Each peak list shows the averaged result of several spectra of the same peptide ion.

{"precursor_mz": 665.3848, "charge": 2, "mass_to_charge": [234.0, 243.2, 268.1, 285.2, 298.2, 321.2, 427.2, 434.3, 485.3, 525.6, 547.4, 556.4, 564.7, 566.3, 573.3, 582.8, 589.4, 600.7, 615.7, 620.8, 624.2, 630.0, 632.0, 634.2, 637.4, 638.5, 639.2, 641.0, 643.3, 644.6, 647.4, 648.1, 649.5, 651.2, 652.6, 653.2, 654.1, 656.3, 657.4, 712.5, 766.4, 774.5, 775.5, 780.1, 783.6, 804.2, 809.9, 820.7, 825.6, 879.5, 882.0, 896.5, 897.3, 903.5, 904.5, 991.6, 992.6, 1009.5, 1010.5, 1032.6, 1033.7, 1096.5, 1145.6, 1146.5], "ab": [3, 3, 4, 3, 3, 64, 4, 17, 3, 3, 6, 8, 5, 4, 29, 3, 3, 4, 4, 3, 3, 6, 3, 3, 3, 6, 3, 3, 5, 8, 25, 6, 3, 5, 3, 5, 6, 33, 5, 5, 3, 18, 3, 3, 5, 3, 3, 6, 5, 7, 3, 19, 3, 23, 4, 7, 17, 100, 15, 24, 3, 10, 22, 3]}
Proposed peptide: AILEELNILSSK
Posterior probability: 0.99
Chemical formula: C59H104N14O20
Share of listed intensity explained: 72%
Bonds covered: 8 of 11
Source protein: Small ribosomal subunit protein mS33 (rsm27, O14358)
Location: 5-16
Taxon: Schizosaccharomyces pombe
Order not shown by the fragments: A1-I2, L6-N7, S11-K12
Fragment assignments: 298.2 b3; 321.2 y3; 427.2 b4; 434.3 y4; 547.4 y5; 556.4 b5; 573.3 y10 2+; 643.3 y6-H2O; 656.3 parent-H2O 2+; 766.4 b7-NH3; 774.5 y7; 775.5 y7 isotope; 879.5 b8-NH3; 896.5 b8; 903.5 y8; 904.5 y8 isotope; 991.6 b9-H2O; 992.6 b9-NH3; 1009.5 b9; 1010.5 b9 isotope; 1032.6 y9; 1033.7 y9 isotope; 1096.5 b10; 1145.6 y10; 1146.5 y10 isotope

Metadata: The sample was taken from Schizosaccharomyces pombe. Fragmentation mode: CID. Fragment tolerance: 0.5 m/z.